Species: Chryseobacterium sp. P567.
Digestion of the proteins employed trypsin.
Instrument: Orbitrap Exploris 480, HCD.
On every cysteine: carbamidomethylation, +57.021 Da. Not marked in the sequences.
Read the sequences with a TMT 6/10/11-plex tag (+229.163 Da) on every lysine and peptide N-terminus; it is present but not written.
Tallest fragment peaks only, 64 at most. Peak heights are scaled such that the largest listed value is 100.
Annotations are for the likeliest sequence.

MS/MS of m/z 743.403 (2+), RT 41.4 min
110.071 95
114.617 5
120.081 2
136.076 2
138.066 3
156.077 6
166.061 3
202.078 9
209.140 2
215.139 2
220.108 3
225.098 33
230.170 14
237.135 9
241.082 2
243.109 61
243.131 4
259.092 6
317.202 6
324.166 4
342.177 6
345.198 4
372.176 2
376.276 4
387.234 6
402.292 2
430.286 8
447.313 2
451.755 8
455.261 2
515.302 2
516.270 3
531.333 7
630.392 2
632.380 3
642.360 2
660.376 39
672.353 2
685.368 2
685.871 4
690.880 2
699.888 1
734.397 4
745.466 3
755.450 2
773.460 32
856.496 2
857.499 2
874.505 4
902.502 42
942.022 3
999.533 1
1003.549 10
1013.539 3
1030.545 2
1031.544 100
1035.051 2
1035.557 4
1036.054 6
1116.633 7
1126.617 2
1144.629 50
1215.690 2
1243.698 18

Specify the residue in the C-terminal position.
Serine (S)

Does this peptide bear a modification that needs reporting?
No, there is none to report.

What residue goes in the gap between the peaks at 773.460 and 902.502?
Peak-to-peak difference 129.042; matches glutamate (E), residue mass 129.043.

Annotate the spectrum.
243.109  y2
342.177  y3
455.261  y4
317.202  b1
430.286  b2
531.333  b3
660.376  b4
773.460  b5
902.502  b6
1031.544  b7
1144.629  b8
1243.698  b9
690.880  b10²⁺
225.098  y2-H2O
324.166  y3-H2O
642.360  b4-H2O
755.450  b5-H2O
1013.539  b7-H2O
1126.617  b8-H2O
402.292  a2
632.380  a4
745.466  a5
874.505  a6
1003.549  a7
1116.633  a8
734.397  precursor-H2O²⁺
209.140  internal VH-CO
215.139  internal LT
237.135  internal VH
241.082  internal EE-H2O
243.131  internal EL
259.092  internal EE
372.176  internal ELE
110.071  imm. H
230.170  cleaved tag

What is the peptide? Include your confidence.
- SLTELEELVHS - very strong, 99%

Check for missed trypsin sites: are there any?
None present.

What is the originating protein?
DNA-directed RNA polymerase subunit alpha (rpoA, A0A1Z3W7H6, Chryseobacterium indologenes), residues 303 to 313; the same sequence is also encoded elsewhere (other genes: 1).

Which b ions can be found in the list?
b1, b2, b3, b4, b5, b6, b7, b8, b9 and b10.

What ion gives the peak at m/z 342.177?
m/z 342.177, ion y3, the last 3 residues (VHS), charge 1+.